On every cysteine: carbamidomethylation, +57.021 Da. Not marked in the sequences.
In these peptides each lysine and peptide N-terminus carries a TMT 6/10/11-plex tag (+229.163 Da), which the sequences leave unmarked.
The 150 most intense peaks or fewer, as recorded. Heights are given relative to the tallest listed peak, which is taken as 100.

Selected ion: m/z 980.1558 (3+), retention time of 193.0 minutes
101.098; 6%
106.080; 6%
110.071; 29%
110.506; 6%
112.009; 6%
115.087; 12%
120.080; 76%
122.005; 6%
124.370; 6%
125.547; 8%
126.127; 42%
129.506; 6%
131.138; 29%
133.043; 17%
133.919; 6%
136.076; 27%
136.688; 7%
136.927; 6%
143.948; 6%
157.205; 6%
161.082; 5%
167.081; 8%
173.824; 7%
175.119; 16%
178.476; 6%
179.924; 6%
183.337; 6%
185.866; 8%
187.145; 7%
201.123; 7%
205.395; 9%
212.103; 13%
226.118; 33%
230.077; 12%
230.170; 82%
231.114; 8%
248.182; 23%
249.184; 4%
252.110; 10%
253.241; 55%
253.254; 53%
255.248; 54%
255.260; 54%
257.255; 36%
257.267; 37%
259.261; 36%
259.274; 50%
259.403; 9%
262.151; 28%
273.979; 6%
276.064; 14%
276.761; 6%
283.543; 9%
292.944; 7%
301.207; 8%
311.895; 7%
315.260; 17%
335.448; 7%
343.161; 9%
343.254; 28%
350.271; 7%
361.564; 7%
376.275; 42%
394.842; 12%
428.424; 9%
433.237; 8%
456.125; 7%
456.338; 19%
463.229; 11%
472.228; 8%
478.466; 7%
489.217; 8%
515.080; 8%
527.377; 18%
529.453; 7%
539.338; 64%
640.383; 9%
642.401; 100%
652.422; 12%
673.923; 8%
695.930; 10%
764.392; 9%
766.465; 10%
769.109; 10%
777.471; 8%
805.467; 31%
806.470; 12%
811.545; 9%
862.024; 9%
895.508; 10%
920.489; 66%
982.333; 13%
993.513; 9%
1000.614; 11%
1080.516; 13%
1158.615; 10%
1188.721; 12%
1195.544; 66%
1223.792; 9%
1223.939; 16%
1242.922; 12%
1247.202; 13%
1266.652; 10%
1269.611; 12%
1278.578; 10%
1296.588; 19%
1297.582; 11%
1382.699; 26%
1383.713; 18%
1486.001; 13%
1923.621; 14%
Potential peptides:
- ILADYDCDTFLPQFDENLYK (99%)
Modified residues: only the fixed ones
Molecular formula: C129[13C]8H202N26[15N]2O41S
Protein: dihydrofolate reductase (MGAL_10B016184, A0A8B6BLZ4)
Taxon: Mytilus galloprovincialis
Neutral mass: 2937.446 Da
Fragment assignments: 376.28 -> y1; 539.34 -> y2; 652.42 -> y3; 766.47 -> y4; 895.51 -> y5; 1382.70 -> y9; 343.25 -> b1; 456.34 -> b2; 527.38 -> b3; 642.40 -> b4; 805.47 -> b5; 920.49 -> b6; 1080.52 -> b7; 1195.54 -> b8; 1296.59 -> b9; 993.51 -> y6-NH3; 1278.58 -> b9-H2O; 315.26 -> a1; 777.47 -> a5; 120.08 -> Imm-F; 133.04 -> Imm-C(cam); 136.08 -> Imm-Y; 230.17 -> intact tag; 126.13 -> reporter; 131.14 -> reporter; 806.47 -> b5 isotope; 1297.58 -> b9 isotope; 1383.71 -> y9 isotope

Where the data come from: In terms of species, the sample is from Mytilus galloprovincialis. The sample: material: oocytes; multiplexed conditions: seawater control, DMSO 1.5 M, ethylene glycol 1.5 M, each cryoprotectant with flash freezing or monitored slow freezing; fraction: 5. The digesting enzyme was trypsin. MS used: LTQ Orbitrap Elite.